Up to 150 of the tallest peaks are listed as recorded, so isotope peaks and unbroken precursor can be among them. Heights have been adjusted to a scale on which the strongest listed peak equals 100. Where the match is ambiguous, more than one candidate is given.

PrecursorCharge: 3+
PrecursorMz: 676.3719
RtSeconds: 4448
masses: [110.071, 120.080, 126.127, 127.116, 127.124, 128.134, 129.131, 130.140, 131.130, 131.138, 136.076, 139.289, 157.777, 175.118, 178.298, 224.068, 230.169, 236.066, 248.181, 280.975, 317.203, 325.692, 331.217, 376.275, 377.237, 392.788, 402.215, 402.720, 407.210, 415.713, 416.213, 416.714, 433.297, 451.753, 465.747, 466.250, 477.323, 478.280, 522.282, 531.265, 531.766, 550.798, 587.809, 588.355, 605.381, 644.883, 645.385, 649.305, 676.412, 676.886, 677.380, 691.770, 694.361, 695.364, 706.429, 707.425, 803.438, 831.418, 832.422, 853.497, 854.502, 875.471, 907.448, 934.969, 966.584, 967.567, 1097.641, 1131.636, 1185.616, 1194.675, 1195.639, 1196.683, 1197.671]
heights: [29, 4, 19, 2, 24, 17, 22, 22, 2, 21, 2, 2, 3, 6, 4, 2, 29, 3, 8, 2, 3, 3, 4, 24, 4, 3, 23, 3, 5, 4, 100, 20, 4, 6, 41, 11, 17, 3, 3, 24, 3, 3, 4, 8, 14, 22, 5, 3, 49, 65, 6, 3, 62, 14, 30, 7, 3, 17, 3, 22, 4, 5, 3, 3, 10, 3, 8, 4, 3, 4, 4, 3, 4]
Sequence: [+229.1629]-TFTDHVMLFTQTK[+229.1629]
Confidence: 99%
Calculated mass: 2026.0963 Da; Cleavages seen: 10 of 12; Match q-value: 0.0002; Measured neutral mass: 2026.094 Da; Residues whose order the peaks leave open: F2-D4
Marked peaks: 376.28 y1+, 477.32 y2+, 605.38 y3+, 706.43 y4+, 853.50 y5+, 966.58 y6+, 1196.68 y8+, 331.22 b1+, 694.36 b4+, 831.42 b5+, 416.21 b5++, 465.75 b6++, 531.27 b7++, 587.81 b8++, 588.36 y3-NH3+, 407.21 b5-H2O++, 110.07 imm. H, 120.08 imm. F, 230.17 whole tag, 126.13 tag reporter, 127.12 tag reporter, 128.13 tag reporter, 129.13 tag reporter, 130.14 tag reporter, 131.14 tag reporter, 416.71 b5++ 13C, 466.25 b6++ 13C, 531.77 b7++ 13C, 695.36 b4+ 13C, 832.42 b5+ 13C, 854.50 y5+ 13C

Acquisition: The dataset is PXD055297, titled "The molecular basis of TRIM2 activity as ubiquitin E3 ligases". Organisms in this study: Homo sapiens and Mus musculus. Experimental condition: method: TMT isobaric labelling, high pH reversed-phase fractionation, nanoLC-MS/MS DDA; fraction: fraction 7. Cleaved with trypsin. Fragmentation type: HCD.